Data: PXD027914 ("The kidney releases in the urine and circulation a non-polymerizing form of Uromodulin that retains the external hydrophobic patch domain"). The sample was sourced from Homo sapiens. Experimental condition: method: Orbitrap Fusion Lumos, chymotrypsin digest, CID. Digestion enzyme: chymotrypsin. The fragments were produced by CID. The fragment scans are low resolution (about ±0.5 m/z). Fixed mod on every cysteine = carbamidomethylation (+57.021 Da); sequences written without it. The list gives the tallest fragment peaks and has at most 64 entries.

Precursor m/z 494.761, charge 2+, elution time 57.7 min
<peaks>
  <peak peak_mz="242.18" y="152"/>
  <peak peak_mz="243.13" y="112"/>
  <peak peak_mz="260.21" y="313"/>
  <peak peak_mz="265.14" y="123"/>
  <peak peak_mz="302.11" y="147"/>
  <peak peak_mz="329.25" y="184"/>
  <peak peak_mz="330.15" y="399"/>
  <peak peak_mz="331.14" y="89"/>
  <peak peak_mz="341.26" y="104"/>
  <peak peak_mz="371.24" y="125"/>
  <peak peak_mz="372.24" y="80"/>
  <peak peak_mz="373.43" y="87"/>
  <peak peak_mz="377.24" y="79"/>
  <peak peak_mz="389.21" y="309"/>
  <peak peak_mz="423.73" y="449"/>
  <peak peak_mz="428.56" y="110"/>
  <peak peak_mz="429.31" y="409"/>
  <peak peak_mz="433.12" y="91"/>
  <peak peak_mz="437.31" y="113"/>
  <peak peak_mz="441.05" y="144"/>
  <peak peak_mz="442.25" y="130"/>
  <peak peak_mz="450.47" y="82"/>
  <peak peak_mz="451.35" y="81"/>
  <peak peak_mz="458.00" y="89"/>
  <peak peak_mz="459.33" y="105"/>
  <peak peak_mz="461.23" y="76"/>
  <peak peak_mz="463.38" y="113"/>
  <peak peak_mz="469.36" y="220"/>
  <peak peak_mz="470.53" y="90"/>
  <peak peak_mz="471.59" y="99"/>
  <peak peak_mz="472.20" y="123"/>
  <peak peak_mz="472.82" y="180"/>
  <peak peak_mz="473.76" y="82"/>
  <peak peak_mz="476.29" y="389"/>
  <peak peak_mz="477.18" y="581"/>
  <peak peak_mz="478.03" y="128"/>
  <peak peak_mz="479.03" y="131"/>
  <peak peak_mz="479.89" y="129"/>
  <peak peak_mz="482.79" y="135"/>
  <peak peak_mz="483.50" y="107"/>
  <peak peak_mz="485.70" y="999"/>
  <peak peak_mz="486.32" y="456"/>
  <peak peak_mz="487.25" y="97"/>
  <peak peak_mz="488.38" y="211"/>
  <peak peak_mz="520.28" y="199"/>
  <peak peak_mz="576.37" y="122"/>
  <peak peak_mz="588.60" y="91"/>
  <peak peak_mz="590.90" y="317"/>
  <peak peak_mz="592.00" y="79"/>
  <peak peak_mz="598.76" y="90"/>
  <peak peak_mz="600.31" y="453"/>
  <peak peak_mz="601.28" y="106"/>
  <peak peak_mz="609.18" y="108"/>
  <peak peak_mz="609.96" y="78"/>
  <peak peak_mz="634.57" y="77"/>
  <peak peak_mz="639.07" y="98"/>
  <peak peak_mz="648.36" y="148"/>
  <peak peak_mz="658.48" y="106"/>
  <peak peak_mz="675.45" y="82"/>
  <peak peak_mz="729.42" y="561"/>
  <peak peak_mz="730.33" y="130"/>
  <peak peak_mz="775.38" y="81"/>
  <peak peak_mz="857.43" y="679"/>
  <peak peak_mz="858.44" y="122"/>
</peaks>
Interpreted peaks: [(260.21, "y2 +QL"), (389.21, "y3 +E"), (520.28, "y4 +M"), (648.36, "y5 +Q"), (341.26, "b3 +LVQ"), (469.36, "b4 +Q"), (600.31, "b5 +M"), (729.42, "b6 +E"), (857.43, "b7 +Q"), (242.18, "y2-18"), (371.24, "y3-18"), (485.70, "precursor-18^2"), (470.53, "b4 13C"), (601.28, "b5 13C"), (730.33, "b6 13C")]
Interpretation: LVQQMEQL
ID confidence: 99%
Close rivals: -
PTMs: none
Molecular formula: C42H73N11O14S
Theoretical neutral mass: 987.5059 Da
Matched intensity: 38%
Bonds covered: 5 of 7
Protein: Apolipoprotein A-IV (APOA4, P06727)
Species: Homo sapiens
Order taken from the database: L1-Q3